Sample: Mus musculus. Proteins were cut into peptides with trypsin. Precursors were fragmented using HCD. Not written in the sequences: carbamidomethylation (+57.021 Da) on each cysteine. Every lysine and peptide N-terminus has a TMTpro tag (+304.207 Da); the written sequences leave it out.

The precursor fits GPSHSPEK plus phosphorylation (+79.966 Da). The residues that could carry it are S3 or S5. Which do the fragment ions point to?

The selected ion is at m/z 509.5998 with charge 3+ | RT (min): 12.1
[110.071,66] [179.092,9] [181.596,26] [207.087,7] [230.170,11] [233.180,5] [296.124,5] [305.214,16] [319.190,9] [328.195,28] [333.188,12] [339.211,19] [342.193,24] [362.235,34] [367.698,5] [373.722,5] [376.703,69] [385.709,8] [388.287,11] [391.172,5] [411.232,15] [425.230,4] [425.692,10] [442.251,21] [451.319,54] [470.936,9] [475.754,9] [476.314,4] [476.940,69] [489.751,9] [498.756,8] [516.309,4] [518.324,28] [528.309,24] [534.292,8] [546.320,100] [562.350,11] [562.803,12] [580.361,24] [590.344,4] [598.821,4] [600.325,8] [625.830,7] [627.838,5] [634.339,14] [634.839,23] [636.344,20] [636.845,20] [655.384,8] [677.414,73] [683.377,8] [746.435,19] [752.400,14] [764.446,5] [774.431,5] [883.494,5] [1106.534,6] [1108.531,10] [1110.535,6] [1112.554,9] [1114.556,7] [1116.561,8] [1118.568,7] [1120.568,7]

So it is S5: GPSHS[+79.9663]PEK. The ions b4++ at 342.193, b3 at 546.320 and b4 at 683.377 fit S5 and not S3.

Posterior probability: 0.99
Peak annotations: [(451.319, "y1"), (580.361, "y2"), (677.414, "y3"), (339.211, "y3++"), (362.235, "b1"), (546.320, "b3"), (683.377, "b4"), (342.193, "b4++"), (425.692, "b5++"), (562.350, "y2-H2O"), (746.435, "y4-H3PO4"), (373.722, "y4-H3PO4++"), (883.494, "y5-H3PO4"), (442.251, "y5-H3PO4++"), (534.292, "y7-H3PO4++"), (528.309, "b3-H2O"), (333.188, "b4-H2O++"), (752.400, "b5-H3PO4"), (376.703, "b5-H3PO4++"), (425.230, "b6-H3PO4++"), (489.751, "b7-H3PO4++"), (518.324, "a3"), (655.384, "a4"), (476.940, "precursor-H3PO4+++"), (110.071, "imm(H)"), (305.214, "tag ion")]